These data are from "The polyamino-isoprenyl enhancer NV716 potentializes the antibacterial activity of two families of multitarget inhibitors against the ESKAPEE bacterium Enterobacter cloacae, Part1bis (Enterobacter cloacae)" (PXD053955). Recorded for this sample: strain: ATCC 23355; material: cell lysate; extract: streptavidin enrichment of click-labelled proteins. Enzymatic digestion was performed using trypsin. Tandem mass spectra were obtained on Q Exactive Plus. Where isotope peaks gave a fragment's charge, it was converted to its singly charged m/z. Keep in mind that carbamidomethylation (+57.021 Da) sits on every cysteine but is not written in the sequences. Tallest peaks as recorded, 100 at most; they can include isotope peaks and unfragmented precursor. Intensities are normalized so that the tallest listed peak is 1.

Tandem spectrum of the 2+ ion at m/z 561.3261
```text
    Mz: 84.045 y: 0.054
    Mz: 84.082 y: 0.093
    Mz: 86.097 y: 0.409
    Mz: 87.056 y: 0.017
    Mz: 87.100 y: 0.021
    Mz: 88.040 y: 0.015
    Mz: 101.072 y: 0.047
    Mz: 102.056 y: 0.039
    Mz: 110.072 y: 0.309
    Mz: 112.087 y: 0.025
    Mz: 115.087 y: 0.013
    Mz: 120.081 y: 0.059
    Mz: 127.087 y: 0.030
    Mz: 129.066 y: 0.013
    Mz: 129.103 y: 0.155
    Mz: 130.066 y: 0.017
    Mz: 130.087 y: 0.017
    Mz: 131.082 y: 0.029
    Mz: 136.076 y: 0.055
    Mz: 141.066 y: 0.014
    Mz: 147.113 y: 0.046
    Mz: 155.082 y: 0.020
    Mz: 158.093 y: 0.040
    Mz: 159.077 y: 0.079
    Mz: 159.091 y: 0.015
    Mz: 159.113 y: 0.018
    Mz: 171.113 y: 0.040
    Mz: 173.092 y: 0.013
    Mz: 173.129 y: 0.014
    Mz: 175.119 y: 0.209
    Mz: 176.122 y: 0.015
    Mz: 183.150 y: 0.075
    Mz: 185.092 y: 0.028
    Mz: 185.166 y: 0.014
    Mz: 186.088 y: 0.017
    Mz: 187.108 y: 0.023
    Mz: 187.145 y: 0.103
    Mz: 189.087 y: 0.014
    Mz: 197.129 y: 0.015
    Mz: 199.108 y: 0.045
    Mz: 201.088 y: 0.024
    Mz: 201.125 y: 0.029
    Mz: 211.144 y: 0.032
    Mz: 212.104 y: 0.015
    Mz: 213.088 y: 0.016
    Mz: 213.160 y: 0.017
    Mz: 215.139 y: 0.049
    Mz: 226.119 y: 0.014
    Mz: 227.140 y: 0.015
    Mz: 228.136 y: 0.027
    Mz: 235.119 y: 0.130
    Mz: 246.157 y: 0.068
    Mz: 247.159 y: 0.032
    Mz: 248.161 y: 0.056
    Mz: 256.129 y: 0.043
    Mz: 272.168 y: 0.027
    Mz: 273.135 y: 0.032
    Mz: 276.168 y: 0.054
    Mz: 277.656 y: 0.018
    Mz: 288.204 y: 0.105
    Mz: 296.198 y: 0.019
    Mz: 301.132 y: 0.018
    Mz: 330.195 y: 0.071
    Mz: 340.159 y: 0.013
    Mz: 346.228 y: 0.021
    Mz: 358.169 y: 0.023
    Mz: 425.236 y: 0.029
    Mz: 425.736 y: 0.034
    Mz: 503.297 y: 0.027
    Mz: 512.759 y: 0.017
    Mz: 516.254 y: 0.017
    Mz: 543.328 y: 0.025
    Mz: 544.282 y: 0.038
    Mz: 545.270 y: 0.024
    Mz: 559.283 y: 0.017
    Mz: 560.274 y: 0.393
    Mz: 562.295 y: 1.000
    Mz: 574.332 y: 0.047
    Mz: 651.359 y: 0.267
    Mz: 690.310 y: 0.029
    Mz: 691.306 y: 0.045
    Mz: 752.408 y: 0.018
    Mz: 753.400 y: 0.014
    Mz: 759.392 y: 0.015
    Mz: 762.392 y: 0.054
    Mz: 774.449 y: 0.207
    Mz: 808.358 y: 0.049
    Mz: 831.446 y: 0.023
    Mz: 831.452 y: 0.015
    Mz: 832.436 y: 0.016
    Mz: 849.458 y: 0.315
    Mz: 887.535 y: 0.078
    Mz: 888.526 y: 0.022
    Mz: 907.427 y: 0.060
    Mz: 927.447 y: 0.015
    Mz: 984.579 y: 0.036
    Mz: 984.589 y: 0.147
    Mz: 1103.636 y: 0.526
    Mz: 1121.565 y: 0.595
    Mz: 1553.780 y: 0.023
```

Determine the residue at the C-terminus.
Arginine, symbol R.

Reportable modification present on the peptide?
No, none.

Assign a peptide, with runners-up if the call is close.
HPISIAGATVR
Confidence: 99%

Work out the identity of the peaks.
y1 175.119
y5 503.297
y6 574.332
y8 774.449
y9 887.535
y10 984.579
b2 235.119
y1-NH3 158.093
b3-H2O 330.195
imm. L/I 86.097
imm. H 110.072
imm. R-NH3 112.087
imm. L/I 13C 87.100
y1 13C 176.122

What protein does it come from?
Putative 4-hydroxy-4-methyl-2-oxoglutarate aldolase (HWQ14_06315, A0A7H8UD24), residues 153 to 163.

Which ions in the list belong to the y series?
y1, y5, y6, y8, y9 and y10.

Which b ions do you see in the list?
b2.

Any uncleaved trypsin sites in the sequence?
There are none.